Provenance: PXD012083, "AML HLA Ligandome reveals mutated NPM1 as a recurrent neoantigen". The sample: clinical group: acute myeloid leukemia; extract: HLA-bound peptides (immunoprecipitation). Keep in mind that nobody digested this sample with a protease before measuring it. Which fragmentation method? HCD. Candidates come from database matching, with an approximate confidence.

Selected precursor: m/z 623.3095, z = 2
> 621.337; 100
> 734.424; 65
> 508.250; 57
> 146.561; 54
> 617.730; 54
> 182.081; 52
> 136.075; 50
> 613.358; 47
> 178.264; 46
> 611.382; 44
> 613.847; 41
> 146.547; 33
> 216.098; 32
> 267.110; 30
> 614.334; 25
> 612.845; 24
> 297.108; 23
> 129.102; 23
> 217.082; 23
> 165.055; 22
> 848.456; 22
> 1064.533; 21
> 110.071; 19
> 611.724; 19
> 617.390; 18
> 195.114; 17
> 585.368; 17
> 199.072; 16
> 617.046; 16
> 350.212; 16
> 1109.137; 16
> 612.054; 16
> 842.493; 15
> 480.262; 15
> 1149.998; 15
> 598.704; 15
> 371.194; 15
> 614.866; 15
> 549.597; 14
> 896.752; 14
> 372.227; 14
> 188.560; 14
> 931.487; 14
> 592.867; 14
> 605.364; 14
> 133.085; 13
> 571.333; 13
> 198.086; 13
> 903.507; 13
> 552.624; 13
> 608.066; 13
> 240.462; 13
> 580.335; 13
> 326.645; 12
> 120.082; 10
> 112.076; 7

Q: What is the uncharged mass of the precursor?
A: First m/z − 1.00728, then × 2: 1244.604 Da.

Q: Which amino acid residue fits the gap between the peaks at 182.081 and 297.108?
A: The gap equals 115.027 and corresponds to aspartate (D), which has a residue mass of 115.027.

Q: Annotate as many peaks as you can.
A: 182.081 (y1), 297.108 (y2), 267.110 (b2), 508.250 (b4), 621.337 (b5), 734.424 (b6), 848.456 (b7), 1064.533 (b9), 931.487 (b8-H2O), 371.194 (int ELQ), 110.071 (H immonium), 136.075 (Y immonium)

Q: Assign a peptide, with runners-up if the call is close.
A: HELQLLNTDY
Confidence: confident, 99%

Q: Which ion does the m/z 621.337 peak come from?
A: The peak at m/z 621.337 is the ion b5, which here means the first 5 residues (HELQL), charge 1+.

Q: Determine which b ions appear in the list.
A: b2, b4, b5, b6, b7 and b9.

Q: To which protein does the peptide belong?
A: Pericentriolar material 1 protein (PCM1, Q15154), residues 1408 to 1417.